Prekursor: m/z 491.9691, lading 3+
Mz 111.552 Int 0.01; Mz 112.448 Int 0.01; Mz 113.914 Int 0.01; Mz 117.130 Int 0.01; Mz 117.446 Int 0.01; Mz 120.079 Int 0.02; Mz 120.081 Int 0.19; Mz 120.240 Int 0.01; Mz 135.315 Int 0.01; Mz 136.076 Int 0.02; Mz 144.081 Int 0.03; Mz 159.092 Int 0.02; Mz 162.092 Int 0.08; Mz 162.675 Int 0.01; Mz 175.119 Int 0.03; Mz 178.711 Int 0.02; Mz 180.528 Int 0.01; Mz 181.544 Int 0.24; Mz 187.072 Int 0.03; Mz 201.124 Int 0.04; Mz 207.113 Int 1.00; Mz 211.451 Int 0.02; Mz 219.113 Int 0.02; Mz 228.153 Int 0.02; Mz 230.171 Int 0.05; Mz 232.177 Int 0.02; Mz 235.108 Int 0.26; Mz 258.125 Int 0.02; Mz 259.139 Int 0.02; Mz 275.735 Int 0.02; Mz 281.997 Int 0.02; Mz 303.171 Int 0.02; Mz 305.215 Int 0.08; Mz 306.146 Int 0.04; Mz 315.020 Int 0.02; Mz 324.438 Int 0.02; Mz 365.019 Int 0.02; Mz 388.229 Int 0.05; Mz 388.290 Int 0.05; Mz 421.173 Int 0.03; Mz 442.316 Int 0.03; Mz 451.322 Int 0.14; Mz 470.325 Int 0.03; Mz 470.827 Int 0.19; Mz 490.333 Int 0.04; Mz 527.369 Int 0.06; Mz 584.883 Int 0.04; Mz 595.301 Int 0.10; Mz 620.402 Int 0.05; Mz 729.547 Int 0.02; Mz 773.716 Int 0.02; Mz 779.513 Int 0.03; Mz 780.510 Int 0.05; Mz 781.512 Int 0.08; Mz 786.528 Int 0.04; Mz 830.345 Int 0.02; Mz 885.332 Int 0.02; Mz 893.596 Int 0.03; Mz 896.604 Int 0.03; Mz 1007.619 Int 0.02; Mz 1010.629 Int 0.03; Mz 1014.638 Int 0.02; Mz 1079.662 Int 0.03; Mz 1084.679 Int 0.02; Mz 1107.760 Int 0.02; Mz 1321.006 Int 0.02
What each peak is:
y1 451.322
y2^2 442.316
y3^2 470.827
y4^2 527.369
y5^2 584.883
y6^2 620.402
b2 235.108
b3 306.146
b4 421.173
a2 207.113
internal-AD 187.072
internal-FA 219.113
internal-GK(+304.21) 490.333
imm. F 120.081
tag ion 305.215
Putative peptide: SFADIGK(+304.21)K(+304.21) - very high
PTMs: a TMTpro tag on K7 and a TMTpro tag on K8 | Calculated monoisotopic mass: 1472.8848 Da | Error: +0.4 ppm | Matched intensity: 58% | Bonds covered: 6 of 7 | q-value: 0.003 | Measured neutral mass: 1472.885 Da | Stretches of unproven order: S1-F2

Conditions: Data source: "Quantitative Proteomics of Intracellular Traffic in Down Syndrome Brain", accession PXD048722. Material from Mus musculus was analysed. Protease for the digest: trypsin. These spectra were measured on Orbitrap Fusion.